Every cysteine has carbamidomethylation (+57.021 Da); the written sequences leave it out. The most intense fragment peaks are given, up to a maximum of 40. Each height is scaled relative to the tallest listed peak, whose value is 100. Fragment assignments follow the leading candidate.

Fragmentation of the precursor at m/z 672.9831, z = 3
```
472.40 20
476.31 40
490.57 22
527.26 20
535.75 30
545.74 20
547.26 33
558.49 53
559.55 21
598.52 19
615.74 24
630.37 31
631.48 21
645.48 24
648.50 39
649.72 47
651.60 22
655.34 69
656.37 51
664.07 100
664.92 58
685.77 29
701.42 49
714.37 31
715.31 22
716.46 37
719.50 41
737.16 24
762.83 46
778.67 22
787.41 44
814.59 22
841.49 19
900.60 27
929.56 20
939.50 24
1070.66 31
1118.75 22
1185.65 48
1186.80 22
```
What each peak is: y(4) at 476.31 | y(5) at 547.26 | y(6) at 648.50 | y(7) at 719.50 | b(6) at 714.37 | b(9) at 939.50 | b(10) at 1070.66 | b(10)²⁺ at 535.75 | b(11) at 1185.65 | b(12)²⁺ at 649.72 | b(13)²⁺ at 685.77 | y(8)-H2O at 814.59 | y(9)-H2O at 929.56 | b(11) iso1 at 1186.80
Likeliest peptide: FPNPEEPGAMDLATATAER
Confidence in the match: 0.99
Modified residues: none; Theoretical neutral mass: 2015.9259 Da; Error: +0.8 ppm; Cleavages seen: 8 of 18; Protein: Phosphoglucomutase/phosphomannomutase (MXAN_5717, Q1D0G8); Taxon: Myxococcus xanthus

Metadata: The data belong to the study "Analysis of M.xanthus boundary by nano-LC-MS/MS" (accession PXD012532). Taxon: Myxococcus xanthus DK 1622. Conditions of this sample: strain: DK1622; material: colony cells from interaction zone; medium: CTT agar (1.5%); pairing: wild type with wild type (non-boundary); genotype: wild type. Digestion of the proteins employed trypsin. Measured on LTQ Orbitrap Velos (CID). Fragment tolerance: 0.5 m/z.